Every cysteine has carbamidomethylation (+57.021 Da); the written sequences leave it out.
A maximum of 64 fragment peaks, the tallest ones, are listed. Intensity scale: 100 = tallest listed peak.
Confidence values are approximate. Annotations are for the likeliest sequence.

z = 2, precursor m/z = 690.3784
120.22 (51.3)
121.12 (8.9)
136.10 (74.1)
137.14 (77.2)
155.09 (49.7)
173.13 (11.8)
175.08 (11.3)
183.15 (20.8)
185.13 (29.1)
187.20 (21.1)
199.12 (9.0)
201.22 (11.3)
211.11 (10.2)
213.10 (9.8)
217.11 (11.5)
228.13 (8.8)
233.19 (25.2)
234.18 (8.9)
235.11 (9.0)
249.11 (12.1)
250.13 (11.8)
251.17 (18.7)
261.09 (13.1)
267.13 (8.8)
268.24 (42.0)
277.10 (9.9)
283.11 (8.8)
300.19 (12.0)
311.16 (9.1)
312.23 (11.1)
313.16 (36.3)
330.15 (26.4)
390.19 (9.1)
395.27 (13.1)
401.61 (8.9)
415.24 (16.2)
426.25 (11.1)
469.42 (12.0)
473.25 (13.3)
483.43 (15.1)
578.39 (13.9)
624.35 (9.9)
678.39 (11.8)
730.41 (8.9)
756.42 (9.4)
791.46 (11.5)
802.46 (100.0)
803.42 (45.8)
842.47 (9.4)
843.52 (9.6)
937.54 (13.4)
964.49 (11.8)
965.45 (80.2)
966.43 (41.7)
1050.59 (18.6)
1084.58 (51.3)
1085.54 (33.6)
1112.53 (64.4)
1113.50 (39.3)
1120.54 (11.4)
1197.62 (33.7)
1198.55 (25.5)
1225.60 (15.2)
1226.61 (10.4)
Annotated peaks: 155.09 [y1+ +K[+8.0142]], 268.24 [y2+ +L], 415.24 [y3+ +F], 578.39 [y4+ +Y], 1050.59 [y8+], 330.15 [b2+ +YR[+10.0083]], 802.46 [b6+], 965.45 [b7+ +Y], 1112.53 [b8+ +F], 1225.60 [b9+ +L], 137.14 [y1-H2O+], 251.17 [y2-NH3+], 312.23 [b2-H2O+], 313.16 [b2-NH3+], 120.22 [F immonium], 803.42 [b6+ isotope], 966.43 [b7+ isotope], 1113.50 [b8+ isotope], 1226.61 [b9+ isotope]
Candidate: YR[+10.0083]PLFDYFLK[+8.0142]
How sure: secure, 98%
Alternative assignments: n/a
Error: +1.3 ppm
Share of listed intensity explained: 52%
Bonds covered: 5 of 9
Protein match: Isoleucine--tRNA ligase, cytoplasmic (IARS1, P41252)
Location: 289-298
Protein's organism: Homo sapiens
Residues whose order the peaks leave open: Y1-R2, P3-D6

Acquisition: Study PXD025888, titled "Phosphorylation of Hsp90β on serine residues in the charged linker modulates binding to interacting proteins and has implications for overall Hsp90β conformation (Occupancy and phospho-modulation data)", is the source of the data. Biological source: Homo sapiens. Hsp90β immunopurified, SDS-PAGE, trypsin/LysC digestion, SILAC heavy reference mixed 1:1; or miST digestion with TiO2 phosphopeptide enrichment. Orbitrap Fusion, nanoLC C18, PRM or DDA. Recorded on Orbitrap Fusion. Fragment masses are of low resolution, good to about 0.5 m/z.